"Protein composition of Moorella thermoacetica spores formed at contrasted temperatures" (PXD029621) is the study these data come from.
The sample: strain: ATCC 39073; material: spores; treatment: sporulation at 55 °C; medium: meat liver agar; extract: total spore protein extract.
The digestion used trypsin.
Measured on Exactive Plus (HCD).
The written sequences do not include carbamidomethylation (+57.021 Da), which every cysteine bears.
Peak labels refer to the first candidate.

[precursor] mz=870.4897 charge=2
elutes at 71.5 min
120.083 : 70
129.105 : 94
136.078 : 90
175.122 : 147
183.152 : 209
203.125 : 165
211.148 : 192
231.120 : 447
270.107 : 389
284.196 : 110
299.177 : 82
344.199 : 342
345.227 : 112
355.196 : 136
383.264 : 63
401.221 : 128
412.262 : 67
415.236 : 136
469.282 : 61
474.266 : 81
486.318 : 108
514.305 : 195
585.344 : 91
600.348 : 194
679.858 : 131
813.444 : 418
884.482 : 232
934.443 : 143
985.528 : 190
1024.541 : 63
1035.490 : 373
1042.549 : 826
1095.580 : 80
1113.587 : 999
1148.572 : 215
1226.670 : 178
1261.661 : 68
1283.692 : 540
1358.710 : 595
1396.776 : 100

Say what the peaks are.
1113.587 (y11+), 1042.549 (y10+), 1283.692 (y13+), 813.444 (y7+), 344.199 (b3+), 884.482 (y8+), 514.305 (b5+), 985.528 (y9+), 1226.670 (y12+), 415.236 (int. MLLG), 345.227 (y3+), 284.196 (int. LLG), 1396.776 (y14+), 474.266 (y4+), 1095.580 (y11-H2O+), 1024.541 (y10-H2O+)

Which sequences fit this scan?
1) VMLLGIAGTAPLEEGIR, 99%
Probably mixed in: DGPLPLITSCSPGWIK (2+), giving 270.107 (b3+), 600.348 (y5+), 934.443 (y8+), 1035.490 (y9+), 1148.572 (y10+), 1261.661 (y11+), 1358.710 (y12+)